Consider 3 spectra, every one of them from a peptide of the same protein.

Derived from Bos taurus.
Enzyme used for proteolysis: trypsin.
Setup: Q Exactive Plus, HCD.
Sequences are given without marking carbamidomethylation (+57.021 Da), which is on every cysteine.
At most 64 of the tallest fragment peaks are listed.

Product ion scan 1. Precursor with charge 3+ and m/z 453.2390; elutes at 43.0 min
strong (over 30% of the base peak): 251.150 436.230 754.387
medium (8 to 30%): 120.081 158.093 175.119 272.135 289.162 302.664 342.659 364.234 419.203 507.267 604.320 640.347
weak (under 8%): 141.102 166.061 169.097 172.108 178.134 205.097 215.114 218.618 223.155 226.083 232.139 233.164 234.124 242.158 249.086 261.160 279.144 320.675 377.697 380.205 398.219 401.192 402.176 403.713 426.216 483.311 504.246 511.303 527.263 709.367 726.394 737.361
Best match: LHLFENPAFGGR - secure, 99%
Labelled peaks:
F immonium: 120.081
internal PA-CO: 141.102
y1-NH3+: 158.093
internal PA: 169.097
y1+: 175.119
internal FG: 205.097
y2-NH3+: 215.114
y4++: 218.618
a2+: 223.155
y2+: 232.139
internal LF-CO: 233.164
b2+: 251.150
internal LF: 261.160
y3-NH3+: 272.135
y3+: 289.162
y6++: 302.664
b5++: 320.675
b3+: 364.234
b6++: 377.697
internal HLF: 398.219
y4-NH3+: 419.203
y4+: 436.230
a4+: 483.311
internal LFEN: 504.246
y5+: 507.267
b4+: 511.303
internal HLFE: 527.263
y6+: 604.320
b5+: 640.347
a6+: 726.394
b6-NH3+: 737.361
b6+: 754.387

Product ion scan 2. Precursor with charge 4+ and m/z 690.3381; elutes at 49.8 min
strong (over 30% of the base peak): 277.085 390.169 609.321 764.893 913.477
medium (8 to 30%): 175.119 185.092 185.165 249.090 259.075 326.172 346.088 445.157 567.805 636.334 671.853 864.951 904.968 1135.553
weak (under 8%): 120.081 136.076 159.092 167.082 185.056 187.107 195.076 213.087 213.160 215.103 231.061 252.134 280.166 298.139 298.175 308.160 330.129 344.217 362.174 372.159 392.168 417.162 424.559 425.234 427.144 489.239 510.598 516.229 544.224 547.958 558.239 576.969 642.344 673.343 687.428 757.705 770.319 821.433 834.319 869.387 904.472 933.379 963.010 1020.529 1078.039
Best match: M(ox)EIVDDDVPSLWAHGFQDRVASVR - secure, 99%
Labelled peaks:
F immonium: 120.081
W immonium: 159.092
internal PS-H2O: 167.082
y1+: 175.119
internal PS: 185.092
internal IV-CO: 185.165
internal SV: 187.107
b2-CH4SO+: 213.087
internal IV: 213.160
internal VD: 215.103
internal DD: 231.061
a2+: 249.090
b2-H2O+: 259.075
b2+: 277.085
internal PSL-H2O: 280.166
internal PSL: 298.175
b3-CH4SO+: 326.172
internal VDD: 330.129
y6++: 344.217
internal DDD: 346.088
a3+: 362.174
b3-H2O+: 372.159
b3+: 390.169
y11+++: 424.559
internal VDDD: 445.157
b4+: 489.239
y14+++: 547.958
y10++: 567.805
y15+++: 576.969
y16+++: 609.321
y11++: 636.334
y17+++: 642.344
y12++: 671.853
y6+: 687.428
y13++: 764.893
b7-CH4SO+: 770.319
y14++: 821.433
b7+: 834.319
y15++: 864.951
b8-CH4SO+: 869.387
y16-H2O++: 904.472
y16-NH3++: 904.968
y16++: 913.477
b8+: 933.379
y17++: 963.010
y18++: 1020.529
y19++: 1078.039
y20++: 1135.553

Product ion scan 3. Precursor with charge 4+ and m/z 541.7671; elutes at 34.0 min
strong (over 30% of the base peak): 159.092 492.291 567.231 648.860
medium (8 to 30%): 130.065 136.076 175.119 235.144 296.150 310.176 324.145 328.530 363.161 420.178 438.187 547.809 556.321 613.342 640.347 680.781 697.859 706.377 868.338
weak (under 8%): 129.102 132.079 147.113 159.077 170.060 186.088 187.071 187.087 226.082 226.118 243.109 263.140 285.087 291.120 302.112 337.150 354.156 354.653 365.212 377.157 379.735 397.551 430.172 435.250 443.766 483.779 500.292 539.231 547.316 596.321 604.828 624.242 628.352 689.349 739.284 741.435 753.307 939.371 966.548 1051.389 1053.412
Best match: HWNEWDANQPQLQSVRR - secure, 99%
Labelled peaks:
internal DA-CO: 159.077
W immonium: 159.092
y1+: 175.119
internal AN: 186.088
internal DA: 187.071
internal QP: 226.118
internal NQ: 243.109
a2+: 296.150
internal WD: 302.112
b2+: 324.145
y8+++: 328.530
b5++: 377.157
y6++: 379.735
b3-H2O+: 420.178
internal WNE: 430.172
y7-NH3++: 435.250
b3+: 438.187
y7++: 443.766
y8-NH3++: 483.779
y8++: 492.291
y4-NH3+: 500.292
y9-H2O++: 547.316
y9-NH3++: 547.809
y9++: 556.321
b4+: 567.231
y10-NH3++: 604.828
y10++: 613.342
y5-NH3+: 628.352
y11-NH3++: 640.347
y11++: 648.860
y12-NH3++: 697.859
y12++: 706.377
y6-NH3+: 741.435
b5+: 753.307
b6+: 868.338
b7+: 939.371
y8-NH3+: 966.548
b8+: 1053.412

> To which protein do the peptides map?
Beta-crystallin B3 (CRYBB3, P19141).

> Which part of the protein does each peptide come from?
LHLFENPAFGGR (116-127), MEIVDDDVPSLWAHGFQDRVASVR (129-152), HWNEWDANQPQLQSVRR (180-196).

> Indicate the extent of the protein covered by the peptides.
25% of the protein: 53 of 211 residues.